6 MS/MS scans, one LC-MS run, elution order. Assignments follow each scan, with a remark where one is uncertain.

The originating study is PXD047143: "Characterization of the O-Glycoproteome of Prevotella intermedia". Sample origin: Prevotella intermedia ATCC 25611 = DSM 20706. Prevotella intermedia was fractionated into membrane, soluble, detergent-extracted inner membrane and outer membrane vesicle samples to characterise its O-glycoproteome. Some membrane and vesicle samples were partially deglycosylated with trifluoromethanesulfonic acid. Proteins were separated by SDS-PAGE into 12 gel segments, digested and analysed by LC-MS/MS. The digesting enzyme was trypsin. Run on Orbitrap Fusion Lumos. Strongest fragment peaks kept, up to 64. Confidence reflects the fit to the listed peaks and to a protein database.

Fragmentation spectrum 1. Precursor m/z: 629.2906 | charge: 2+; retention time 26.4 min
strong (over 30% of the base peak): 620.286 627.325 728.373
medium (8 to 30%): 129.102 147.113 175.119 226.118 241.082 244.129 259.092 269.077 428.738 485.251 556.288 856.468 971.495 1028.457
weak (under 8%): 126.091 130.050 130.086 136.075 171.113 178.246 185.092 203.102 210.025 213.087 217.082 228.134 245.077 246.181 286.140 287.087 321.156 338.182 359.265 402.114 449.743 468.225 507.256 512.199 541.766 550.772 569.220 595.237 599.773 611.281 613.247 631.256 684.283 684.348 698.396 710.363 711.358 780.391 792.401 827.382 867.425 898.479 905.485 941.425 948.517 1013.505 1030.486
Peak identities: 130.050 -> a1, 136.075 -> immonium Y, 175.119 -> y1, 217.082 -> internal ED-CO, 244.129 -> internal DK, 245.077 -> internal ED, 259.092 -> a2, 269.077 -> b2-H2O, 287.087 -> b2, 321.156 -> y2-NH3, 338.182 -> y2, 402.114 -> b3, 428.738 -> y7(2+), 468.225 -> y3-NH3, 485.251 -> y3, 512.199 -> b4-H2O, 541.766 -> y9-H2O(2+), 550.772 -> y9(2+), 556.288 -> y4, 613.247 -> b5-H2O, 620.286 -> precursor-H2O(2+), 627.325 -> y5, 631.256 -> b5, 684.283 -> b6-H2O, 710.363 -> y6-H2O, 728.373 -> y6, 856.468 -> y7, 971.495 -> y8
Peptide candidates:
- (ac)-DEDKTAAFYR: 0.90

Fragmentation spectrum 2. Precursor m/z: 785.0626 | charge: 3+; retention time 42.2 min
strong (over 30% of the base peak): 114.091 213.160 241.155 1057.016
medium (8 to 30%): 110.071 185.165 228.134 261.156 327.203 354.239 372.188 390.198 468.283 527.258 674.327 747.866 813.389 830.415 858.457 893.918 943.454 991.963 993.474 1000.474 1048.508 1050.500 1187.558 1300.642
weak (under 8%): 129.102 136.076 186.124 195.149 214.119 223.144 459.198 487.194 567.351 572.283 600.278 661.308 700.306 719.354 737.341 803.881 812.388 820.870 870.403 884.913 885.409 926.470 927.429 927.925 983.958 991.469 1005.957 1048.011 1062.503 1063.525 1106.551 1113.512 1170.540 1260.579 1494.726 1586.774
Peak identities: 110.071 -> immonium H, 114.091 -> a1, 129.102 -> y1-H2O, 136.076 -> immonium Y, 186.124 -> internal NV-CO, 213.160 -> a2, 214.119 -> internal NV, 223.144 -> b2-H2O, 228.134 -> internal IN, 241.155 -> b2, 261.156 -> y2, 327.203 -> internal VIN, 354.239 -> b3, 372.188 -> y3-H2O, 390.198 -> y3, 468.283 -> b4, 487.194 -> internal YEGH, 527.258 -> y4, 567.351 -> b5, 674.327 -> y5, 719.354 -> y12(2+), 747.866 -> y13(2+), 803.881 -> y14-NH3(2+), 812.388 -> y14(2+), 813.389 -> y7-NH3, 830.415 -> y7, 884.913 -> y15-H2O(2+), 885.409 -> y15-NH3(2+), 893.918 -> y15(2+), 943.454 -> y16(2+), 991.469 -> y17-H2O(2+), 991.963 -> y17-NH3(2+), 993.474 -> y8, 1000.474 -> y17(2+), 1048.011 -> y18-H2O(2+), 1048.508 -> y18-NH3(2+), 1050.500 -> y9, 1057.016 -> y18(2+), 1106.551 -> y19(2+), 1170.540 -> y10-NH3, 1187.558 -> y10, 1300.642 -> y11, 1494.726 -> y13
Peptide candidates:
- (ac)-VVINVYEGHLHGYGVFHENK: 0.80

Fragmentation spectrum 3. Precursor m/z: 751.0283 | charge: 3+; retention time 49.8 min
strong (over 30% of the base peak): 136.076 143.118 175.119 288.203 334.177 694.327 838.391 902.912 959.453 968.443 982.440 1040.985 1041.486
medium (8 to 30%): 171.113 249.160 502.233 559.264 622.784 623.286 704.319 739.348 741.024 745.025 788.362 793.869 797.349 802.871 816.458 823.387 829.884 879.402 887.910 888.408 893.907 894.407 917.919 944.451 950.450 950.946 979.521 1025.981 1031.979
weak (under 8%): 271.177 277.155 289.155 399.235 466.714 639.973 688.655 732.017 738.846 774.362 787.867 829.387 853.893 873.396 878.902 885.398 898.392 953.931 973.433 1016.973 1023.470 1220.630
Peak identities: -
Peptide candidates: no reliable match

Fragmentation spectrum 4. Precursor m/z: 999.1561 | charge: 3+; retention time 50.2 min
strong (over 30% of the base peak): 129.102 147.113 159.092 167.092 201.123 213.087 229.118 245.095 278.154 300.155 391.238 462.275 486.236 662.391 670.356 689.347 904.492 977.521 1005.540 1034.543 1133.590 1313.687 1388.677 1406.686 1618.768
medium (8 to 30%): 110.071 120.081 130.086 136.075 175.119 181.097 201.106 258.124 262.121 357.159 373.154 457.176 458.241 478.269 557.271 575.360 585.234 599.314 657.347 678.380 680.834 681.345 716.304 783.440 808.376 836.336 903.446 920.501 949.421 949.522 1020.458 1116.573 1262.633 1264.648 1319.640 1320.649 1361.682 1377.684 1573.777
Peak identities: 110.071 -> immonium H, 129.102 -> y1-H2O, 130.086 -> y1-NH3, 147.113 -> y1, 159.092 -> immonium W, 201.123 -> a2, 213.087 -> internal PD, 229.118 -> b2, 245.095 -> internal PM(ox), 258.124 -> internal AW, 278.154 -> y2, 300.155 -> b3, 373.154 -> internal PM(ox)Q, 391.238 -> y3, 457.176 -> internal PDPM(ox), 458.241 -> a4, 462.275 -> y4, 486.236 -> b4, 575.360 -> y5, 585.234 -> internal PDPM(ox)Q, 599.314 -> b5, 657.347 -> y12-CH4SO(2+), 662.391 -> y6, 670.356 -> b6, 680.834 -> y12-NH3(2+), 689.347 -> y12(2+), 716.304 -> internal PM(ox)QTNQ, 783.440 -> b7, 904.492 -> y8, 949.522 -> a8, 977.521 -> b8, 1005.540 -> y9, 1034.543 -> b9, 1116.573 -> y10-NH3, 1133.590 -> y10, 1262.633 -> b11, 1313.687 -> y12-CH4SO, 1377.684 -> y12, 1388.677 -> b13-H2O, 1406.686 -> b13, 1618.768 -> b15
Peptide candidates:
- DLAWIALH(cam)GPMGSPDPM(ox)QTNQSIAIMK: 0.60
- DLAWIALH(cam)GPMGSPDP(ox)MQTNQSIAIMK: 0.15
Positional isomers that this scan does not fully resolve.

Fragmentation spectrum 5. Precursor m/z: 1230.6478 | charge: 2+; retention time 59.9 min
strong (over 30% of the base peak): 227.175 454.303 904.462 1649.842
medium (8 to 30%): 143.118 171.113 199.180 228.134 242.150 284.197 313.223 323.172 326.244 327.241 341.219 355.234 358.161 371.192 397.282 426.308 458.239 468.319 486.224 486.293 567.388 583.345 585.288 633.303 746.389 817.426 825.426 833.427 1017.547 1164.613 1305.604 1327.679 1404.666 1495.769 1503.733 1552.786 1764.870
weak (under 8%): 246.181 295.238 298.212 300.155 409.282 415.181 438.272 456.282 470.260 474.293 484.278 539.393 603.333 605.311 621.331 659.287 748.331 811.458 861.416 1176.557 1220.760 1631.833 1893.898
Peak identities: 143.118 -> internal VA-CO, 171.113 -> internal VA, 199.180 -> a2, 227.175 -> b2, 228.134 -> internal VAG, 242.150 -> internal AGL, 246.181 -> y2, 284.197 -> internal IVA, 300.155 -> internal GLE, 323.172 -> internal PGPA, 326.244 -> b3, 327.241 -> y3-H2O, 341.219 -> internal IVAG, 358.161 -> internal LED, 371.192 -> internal AGLE, 397.282 -> b4, 415.181 -> internal GLED, 426.308 -> a5, 454.303 -> b5, 456.282 -> y4-H2O, 474.293 -> y4, 539.393 -> a6, 567.388 -> b6, 603.333 -> y5, 633.303 -> internal PGPAYF, 746.389 -> y6, 811.458 -> b8, 825.426 -> y15(2+), 833.427 -> y7, 904.462 -> y8, 1017.547 -> y9, 1164.613 -> y10, 1327.679 -> y11, 1495.769 -> y13, 1552.786 -> y14, 1631.833 -> y15-H2O, 1649.842 -> y15, 1764.870 -> y16, 1893.898 -> y17
Peptide candidates:
- IIVAGLEDPGPAYFIASE(me)EEVVK: 0.85

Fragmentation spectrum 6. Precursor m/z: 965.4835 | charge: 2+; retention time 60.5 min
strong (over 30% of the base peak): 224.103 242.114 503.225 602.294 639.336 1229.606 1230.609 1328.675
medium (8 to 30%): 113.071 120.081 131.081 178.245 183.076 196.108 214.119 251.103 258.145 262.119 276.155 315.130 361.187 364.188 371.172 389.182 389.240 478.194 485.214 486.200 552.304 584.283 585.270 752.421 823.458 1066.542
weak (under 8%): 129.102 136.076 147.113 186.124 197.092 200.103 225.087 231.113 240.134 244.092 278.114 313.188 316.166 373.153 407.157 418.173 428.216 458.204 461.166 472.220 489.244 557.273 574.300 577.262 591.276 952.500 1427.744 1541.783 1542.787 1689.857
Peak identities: -
Peptide candidates: unassigned